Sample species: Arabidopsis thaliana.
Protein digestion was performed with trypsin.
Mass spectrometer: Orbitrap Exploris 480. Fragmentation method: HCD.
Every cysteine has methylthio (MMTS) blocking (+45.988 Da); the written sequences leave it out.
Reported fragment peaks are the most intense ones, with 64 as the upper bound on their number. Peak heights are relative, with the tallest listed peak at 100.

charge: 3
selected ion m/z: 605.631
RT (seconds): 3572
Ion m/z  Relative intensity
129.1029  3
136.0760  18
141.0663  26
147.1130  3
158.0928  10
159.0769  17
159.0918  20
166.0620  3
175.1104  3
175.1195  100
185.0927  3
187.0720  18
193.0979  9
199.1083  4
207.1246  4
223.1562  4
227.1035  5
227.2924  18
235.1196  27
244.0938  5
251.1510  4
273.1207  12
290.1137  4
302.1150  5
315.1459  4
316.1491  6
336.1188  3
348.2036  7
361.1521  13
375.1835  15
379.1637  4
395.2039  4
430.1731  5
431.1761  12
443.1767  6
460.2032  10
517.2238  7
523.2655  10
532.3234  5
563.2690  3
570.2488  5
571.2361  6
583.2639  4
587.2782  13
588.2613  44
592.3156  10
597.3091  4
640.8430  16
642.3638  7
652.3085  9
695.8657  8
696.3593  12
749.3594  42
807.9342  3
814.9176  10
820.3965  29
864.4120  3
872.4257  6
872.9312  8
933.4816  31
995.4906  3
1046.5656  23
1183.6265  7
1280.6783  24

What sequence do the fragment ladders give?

The precursor at m/z 605.631 with charge 3+ has a neutral mass of 1813.871 Da.

Series: y; read from: C-terminus; start: water plus a proton (19.018):
y1 175.1195: +156.1017 = R
y3 395.2039: +220.0844 = a gap that fits G + Y (order open)
y4 523.2655: +128.0616 = Q
y5 652.3085: +129.0430 = E
y6 749.3594: +97.0509 = P
y7 820.3965: +71.0371 = A
y8 933.4816: +113.0851 = L/I
y9 1046.5656: +113.0840 = L/I
y10 1183.6265: +137.0609 = H
y11 1280.6783: +97.0518 = P
Remaining mass between the last y ion and MH+: 534.20 = a gap, not read here

Series: b; read from: N-terminus; start: a proton (1.007):
b 187.0720: +186.0647 = a gap that fits W, or A + D, or E + G (order open)
b 244.0938: +57.0218 = G
b 995.4906: +751.3968 = a gap, not read here

Given the precursor mass, the b ion at 244.0938 and the y ion at 1280.6783 break bonds that are 291.11 apart: a gap that fits Q + Y (order open)

From these steps alone: <186.0647>G<291.11>PHLLAPEQ<220.0844>R. L = Leu or Ile.

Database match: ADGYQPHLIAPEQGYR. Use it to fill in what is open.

186.0647 = AD (calculated 186.064)
291.11 = YQ (calculated 291.122)
220.0844 = GY (calculated 220.085)
Peptide mass: 1813.875 Da (calculated).

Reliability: firm
Fragment ions:
136.0760,immonium Y
158.0928,y1-NH3
159.0769,a2
175.1195,y1
187.0720,b2
199.1083,PE-CO internal
207.1246,PH-CO internal
223.1562,HL-CO internal
227.1035,PE internal
235.1196,PH internal
244.0938,b3
251.1510,HL internal
336.1188,DGY internal
348.2036,PHL internal
375.1835,y6(2+)
395.2039,y3
523.2655,y4
532.3234,PHLIA internal
592.3156,y10(2+)
640.8430,y11(2+)
652.3085,y5
695.8657,y12-H2O(2+)
696.3593,y12-NH3(2+)
749.3594,y6
814.9176,y14(2+)
820.3965,y7
872.4257,y15(2+)
872.9312,y15(2+) 13C
933.4816,y8
995.4906,b9
1046.5656,y9
1183.6265,y10
1280.6783,y11